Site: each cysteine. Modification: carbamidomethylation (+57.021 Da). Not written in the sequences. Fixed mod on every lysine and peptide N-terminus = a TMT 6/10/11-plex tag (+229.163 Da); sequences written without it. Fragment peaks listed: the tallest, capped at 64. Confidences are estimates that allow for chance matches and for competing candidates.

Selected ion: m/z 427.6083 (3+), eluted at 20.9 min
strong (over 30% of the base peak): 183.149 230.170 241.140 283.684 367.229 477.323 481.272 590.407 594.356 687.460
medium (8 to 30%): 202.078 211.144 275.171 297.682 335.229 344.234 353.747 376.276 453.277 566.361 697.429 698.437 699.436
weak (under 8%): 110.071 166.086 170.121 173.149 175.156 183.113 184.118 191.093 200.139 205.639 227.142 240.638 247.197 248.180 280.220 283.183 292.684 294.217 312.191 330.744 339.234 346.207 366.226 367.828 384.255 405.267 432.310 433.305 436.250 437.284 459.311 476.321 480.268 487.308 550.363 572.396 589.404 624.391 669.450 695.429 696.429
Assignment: HNIPLTK
Probability correct: 0.50
Other candidates: HNLPLTK [0.50]
Mass alone cannot separate the I and L versions.
Neutral mass: 1279.803 Da
Assignments (best match):
y(1) 376.28
y(2) 477.32
y(3) 590.41
y(4) 687.46
y(4)++ 344.23
b(1) 367.23
b(1)++ 184.12
b(2) 481.27
b(2)++ 241.14
b(3) 594.36
b(3)++ 297.68
b(4)++ 346.21
b(6)++ 453.28
y(2)-H2O 459.31
y(3)-H2O 572.40
y(4)-H2O 669.45
y(4)-H2O++ 335.23
a(1) 339.23
a(3) 566.36
int. IP-CO 183.15
int. IP 211.14
int. PLT 312.19
imm. H 110.07
cleaved tag 230.17

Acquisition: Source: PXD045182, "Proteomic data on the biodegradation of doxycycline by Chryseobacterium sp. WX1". The sample comes from Chryseobacterium sp. P567. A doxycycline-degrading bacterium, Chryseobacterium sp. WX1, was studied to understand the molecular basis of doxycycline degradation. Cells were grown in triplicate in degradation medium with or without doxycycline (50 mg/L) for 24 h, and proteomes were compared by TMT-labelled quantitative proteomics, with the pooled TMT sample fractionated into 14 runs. Sample details: strain: WX1; material: cells; time: 24 h; medium: doxycycline degradation medium. Protein cleavage by trypsin. Fragmentation: HCD; instrument: Orbitrap Exploris 480.